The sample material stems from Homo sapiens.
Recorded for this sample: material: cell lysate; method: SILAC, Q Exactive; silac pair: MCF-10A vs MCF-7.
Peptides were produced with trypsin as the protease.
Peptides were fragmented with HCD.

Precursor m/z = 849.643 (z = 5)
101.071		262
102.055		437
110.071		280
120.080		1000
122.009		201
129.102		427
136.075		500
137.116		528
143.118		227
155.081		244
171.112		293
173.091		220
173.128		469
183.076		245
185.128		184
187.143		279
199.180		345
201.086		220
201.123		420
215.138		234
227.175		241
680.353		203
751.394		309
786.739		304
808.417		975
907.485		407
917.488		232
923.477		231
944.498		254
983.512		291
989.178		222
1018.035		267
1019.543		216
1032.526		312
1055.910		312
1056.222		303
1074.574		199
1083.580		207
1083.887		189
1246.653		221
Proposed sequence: EAEAAIYHLQLFEELRRLAPITSDPTEATAVGAVEASFK, 0.60
Observed mass: 4243.179 Da
Assigned peaks: {"101.071": "imm(Q)", "102.055": "a1", "110.071": "imm(H)", "120.080": "imm(F)", "129.102": "y1-H2O", "136.075": "imm(Y)", "143.118": "internal AV-CO", "171.112": "internal AV", "173.091": "a2", "183.076": "b2-H2O", "185.128": "internal AI", "187.143": "internal IT-CO", "201.086": "b2", "215.138": "internal IT", "680.353": "y6", "751.394": "y7", "808.417": "y8", "907.485": "y9", "989.178": "b26³⁺"}